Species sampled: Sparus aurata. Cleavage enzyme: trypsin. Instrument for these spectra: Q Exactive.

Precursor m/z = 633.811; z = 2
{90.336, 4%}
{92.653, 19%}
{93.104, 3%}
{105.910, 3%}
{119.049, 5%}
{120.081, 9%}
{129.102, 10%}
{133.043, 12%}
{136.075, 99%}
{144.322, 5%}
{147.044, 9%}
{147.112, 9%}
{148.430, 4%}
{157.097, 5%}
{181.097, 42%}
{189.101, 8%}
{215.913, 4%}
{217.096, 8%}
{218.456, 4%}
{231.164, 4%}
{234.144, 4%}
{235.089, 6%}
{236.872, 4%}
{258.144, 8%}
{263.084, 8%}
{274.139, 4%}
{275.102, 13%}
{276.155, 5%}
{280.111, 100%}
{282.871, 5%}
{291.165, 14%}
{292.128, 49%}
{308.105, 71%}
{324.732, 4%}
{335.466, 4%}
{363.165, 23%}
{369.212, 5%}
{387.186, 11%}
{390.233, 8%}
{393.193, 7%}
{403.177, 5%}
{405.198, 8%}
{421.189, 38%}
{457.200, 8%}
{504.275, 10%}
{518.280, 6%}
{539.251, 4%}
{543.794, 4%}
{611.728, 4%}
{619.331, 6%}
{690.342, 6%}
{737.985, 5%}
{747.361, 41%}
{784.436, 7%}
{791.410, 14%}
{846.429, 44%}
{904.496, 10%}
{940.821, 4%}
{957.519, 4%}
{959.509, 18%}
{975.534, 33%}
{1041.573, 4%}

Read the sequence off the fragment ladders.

Precursor neutral mass is 1265.607 Da (m/z 633.811, charge state 2+).

y series read C-terminus first; origin at water plus a proton (19.018):
y1 147.112: +128.094 = K
y2 234.144: +87.032 = S
y3 291.165: +57.021 = G
y4 390.233: +99.068 = V
y5 504.275: +114.042 = N
y(n) 690.342: +186.067 = a gap consistent with W, or A + D, or E + G
y(n) 747.361: +57.019 = G
y(n) 846.429: +99.068 = V
y(n) 959.509: +113.080 = L/I
Difference between MH+ and the last y ion: 307.11 = a gap consistent with C(+57.02) + F

With a proton (1.007) as the starting point, the b ladder from the N-terminus reads:
b2 308.105: +307.098 = a gap consistent with C(+57.02) + F
b3 421.189: +113.084 = L/I

So far the sequence reads [307.098]LVG[186.067]NVGSK, with masses in place of the unread parts. Any L could be I.

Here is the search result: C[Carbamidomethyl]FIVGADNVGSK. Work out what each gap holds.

307.098 = C[Carbamidomethyl]F (calculated 307.099)
186.067 = AD (calculated 186.064)
Total: 1265.607 Da calculated, 1265.607 Da from the precursor.

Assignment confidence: 99%
Fragment assignments: 280.111 = a2, 308.105 = b2, 846.429 = y9, 747.361 = y8, 421.189 = b3, 959.509 = y10, 291.165 = y3, 133.043 = a1, 129.102 = y1-H2O, 504.275 = y5, 120.081 = F immonium, 147.112 = y1, 390.233 = y4, 393.193 = a3, 690.342 = y7, 403.177 = b3-H2O, 157.097 = int(VG), 274.139 = y3-NH3, 234.144 = y2
Probably mixed in: YQAITATLEEK, 2+, precursor 633.83. Ions: 276.155 = y2, 292.128 = b2, 363.165 = b3, 405.198 = y3, 518.280 = y4, 619.331 = y5, 791.410 = y7, 904.496 = y8, 975.534 = y9